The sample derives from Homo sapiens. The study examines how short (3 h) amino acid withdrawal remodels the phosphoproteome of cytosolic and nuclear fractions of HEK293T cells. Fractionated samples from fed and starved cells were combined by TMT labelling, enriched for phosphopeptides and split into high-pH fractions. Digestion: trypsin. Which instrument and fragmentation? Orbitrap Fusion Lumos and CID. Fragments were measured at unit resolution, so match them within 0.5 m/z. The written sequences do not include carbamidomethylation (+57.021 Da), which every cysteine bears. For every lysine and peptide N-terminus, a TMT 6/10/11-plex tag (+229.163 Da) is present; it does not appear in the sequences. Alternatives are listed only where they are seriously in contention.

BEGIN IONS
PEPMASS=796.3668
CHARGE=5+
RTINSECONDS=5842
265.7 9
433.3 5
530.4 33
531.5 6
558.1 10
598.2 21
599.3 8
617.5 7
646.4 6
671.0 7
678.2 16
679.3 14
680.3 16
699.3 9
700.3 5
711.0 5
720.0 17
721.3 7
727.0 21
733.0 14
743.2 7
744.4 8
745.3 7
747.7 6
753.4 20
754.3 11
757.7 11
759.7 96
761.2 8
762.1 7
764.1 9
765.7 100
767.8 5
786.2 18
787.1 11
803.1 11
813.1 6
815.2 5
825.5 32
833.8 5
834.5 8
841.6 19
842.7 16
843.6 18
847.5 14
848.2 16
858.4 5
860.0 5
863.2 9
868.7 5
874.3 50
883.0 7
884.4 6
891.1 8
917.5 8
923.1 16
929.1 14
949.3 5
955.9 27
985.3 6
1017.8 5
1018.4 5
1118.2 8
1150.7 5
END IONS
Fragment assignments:
y2+ +GK 433.3
y3+ +P 530.4
y3++ 265.7
y16+++ 765.7
y20+++ 929.1
b4+ 678.2
b11++ 720.0
y4-NH3+ 680.3
y6-H3PO4+ 847.5
y3+ isotope 531.5
Interpretation: AS(+79.97)PITNDGEDEFVPSDGLDKDEYTFS(+79.97)PGK
Certainty: 35%
Other candidates: ASPITNDGEDEFVPS(+79.97)DGLDKDEYTFS(+79.97)PGK 10%; AS(+79.97)PITNDGEDEFVPS(+79.97)DGLDKDEYTFSPGK 10%; AS(+79.97)PITNDGEDEFVPSDGLDKDEYT(+79.97)FSPGK 5%
Localization is not certain.
Precursor neutral mass: 3976.798 Da